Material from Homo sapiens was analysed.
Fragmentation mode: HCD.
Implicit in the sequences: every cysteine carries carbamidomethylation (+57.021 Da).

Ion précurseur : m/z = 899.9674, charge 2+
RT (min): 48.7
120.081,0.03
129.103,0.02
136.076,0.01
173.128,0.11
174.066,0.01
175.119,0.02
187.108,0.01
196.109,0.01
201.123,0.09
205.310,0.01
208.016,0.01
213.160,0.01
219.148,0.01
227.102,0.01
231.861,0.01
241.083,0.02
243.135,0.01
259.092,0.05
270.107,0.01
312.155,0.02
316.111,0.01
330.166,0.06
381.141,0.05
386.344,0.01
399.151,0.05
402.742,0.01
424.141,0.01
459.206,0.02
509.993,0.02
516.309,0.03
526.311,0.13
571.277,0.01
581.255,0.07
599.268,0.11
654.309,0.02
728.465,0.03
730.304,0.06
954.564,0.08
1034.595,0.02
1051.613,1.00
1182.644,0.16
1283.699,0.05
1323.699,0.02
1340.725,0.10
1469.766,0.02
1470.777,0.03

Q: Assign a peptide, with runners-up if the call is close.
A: SIEEGTMPPELVEVIR
Certainty: 99%

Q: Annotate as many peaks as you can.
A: 1051.613 y9 | 1182.644 y10 | 526.311 y9^2 | 173.128 a2 | 599.268 b6-18 | 1340.725 y12 | 201.123 b2 | 954.564 y8 | 330.166 b3 | 730.304 b7-18 | 1283.699 y11 | 259.092 int. EE | 516.309 y4 | 728.465 y6 | 1470.777 y13 isotope | 1034.595 y9-17 | 312.155 b3-18 | 459.206 b4 | 175.119 y1 | 241.083 int. EE-18 | 1323.699 y12-17 | 1469.766 y13 | 316.111 int. EEG | 243.135 int. IE | 227.102 int. PE | 213.160 int. LV

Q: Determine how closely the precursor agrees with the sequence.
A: theoretical_mz=899.9664; error=+1.1 ppm.

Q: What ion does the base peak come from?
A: m/z 1051.613 represents y9, namely the last 9 residues (PPELVEVIR), charge 1+.

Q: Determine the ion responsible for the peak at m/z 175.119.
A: At m/z 175.119 the ion is y1, which denotes the last residue (R), charge 1+.